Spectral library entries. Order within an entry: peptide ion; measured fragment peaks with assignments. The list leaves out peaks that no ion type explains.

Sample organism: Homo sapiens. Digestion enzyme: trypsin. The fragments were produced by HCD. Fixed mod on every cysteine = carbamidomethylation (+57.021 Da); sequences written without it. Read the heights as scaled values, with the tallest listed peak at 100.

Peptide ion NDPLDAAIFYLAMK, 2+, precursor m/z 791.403
104.054=15 = immonium M
120.081=55 = immonium F
129.103=49 = y1-H2O
130.087=18 = y1-NH3
136.076=100 = immonium Y
147.113=34 = y1
159.077=9 = int. DA-CO
183.150=100 = int. PL-CO
185.092=14 = int. DP-CO
187.072=23 = int. DA
201.124=35 = int. LD-CO
202.082=30 = a2
211.145=62 = int. PL
213.087=18 = int. DP
229.119=18 = int. LD
230.077=53 = b2
278.154=20 = y2
310.103=19 = b3-NH3
326.171=99 = int. DPL
327.130=37 = b3
349.191=34 = y3
371.192=17 = int. LDAA
397.207=34 = int. PLDA
462.274=27 = y4
468.245=31 = int. PLDAA
495.261=9 = int. AIFY
625.337=25 = y5
676.868=39 = y12^2
697.316=9 = b7
772.407=64 = y6
885.491=56 = y7
956.530=49 = y8
1027.563=46 = y9
1142.594=82 = y10
1255.683=34 = y11
1352.726=26 = y12
P(correct): 0.99